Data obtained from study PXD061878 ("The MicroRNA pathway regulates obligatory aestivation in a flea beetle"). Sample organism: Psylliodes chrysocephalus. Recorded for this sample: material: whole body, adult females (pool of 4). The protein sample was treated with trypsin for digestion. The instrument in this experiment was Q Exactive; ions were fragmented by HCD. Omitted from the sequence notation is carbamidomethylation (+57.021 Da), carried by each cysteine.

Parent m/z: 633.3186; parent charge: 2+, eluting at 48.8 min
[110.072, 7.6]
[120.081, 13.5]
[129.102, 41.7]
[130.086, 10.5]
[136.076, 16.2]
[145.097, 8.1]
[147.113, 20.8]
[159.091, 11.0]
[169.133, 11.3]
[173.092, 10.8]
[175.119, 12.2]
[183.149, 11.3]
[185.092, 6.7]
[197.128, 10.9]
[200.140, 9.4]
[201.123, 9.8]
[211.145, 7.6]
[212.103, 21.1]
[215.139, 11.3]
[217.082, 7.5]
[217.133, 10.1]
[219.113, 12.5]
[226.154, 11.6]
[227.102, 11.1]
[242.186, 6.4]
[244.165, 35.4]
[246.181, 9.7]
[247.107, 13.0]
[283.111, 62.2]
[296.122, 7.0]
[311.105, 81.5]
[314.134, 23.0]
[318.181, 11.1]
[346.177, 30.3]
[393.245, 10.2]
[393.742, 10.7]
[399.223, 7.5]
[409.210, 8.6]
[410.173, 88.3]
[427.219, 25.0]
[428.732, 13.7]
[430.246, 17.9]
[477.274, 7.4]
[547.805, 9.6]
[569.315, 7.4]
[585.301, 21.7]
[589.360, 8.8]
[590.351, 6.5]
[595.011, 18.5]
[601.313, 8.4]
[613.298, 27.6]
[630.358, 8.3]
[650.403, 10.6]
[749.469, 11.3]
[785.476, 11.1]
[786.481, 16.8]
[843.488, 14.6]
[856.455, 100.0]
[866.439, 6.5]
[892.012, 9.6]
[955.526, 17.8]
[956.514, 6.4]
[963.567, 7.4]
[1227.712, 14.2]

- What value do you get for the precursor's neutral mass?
  Using (m/z − 1.00728) × 2, the mass is 1264.623 Da.

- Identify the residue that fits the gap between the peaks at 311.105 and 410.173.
  gap=99.068; residue=valine (V); residue mass=99.068

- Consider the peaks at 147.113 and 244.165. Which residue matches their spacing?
  The distance between the peaks is 97.052, which fits the residue mass of proline (P), 97.053.

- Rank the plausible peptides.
  M(ox)YVPESLWPK - high, 99%

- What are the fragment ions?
  129.102,y1-H2O
130.086,y1-NH3
136.076,Imm-Y
147.113,y1
159.091,Imm-W
169.133,int(VP-CO)
197.128,int(VP)
201.123,int(SL)
217.082,int(ES)
226.154,y2-H2O
227.102,int(PE)
244.165,y2
247.107,b2-CH4SO
283.111,a2
296.122,int(PES-H2O)
311.105,b2
314.134,int(PES)
346.177,b3-CH4SO
410.173,b3
427.219,int(PESL)
428.732,y7^2+
430.246,y3
601.313,prec-CH4SO^2+
613.298,int(PESLW)
630.358,y5
856.455,y7
955.526,y8

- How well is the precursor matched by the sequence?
  Computed m/z 633.3154, giving +5.1 ppm error.

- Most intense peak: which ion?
  That's y7 at m/z 856.455, in other words the last 7 residues (PESLWPK), charge 1+.

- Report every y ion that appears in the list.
  y1, y2, y3, y5, y7 and y8.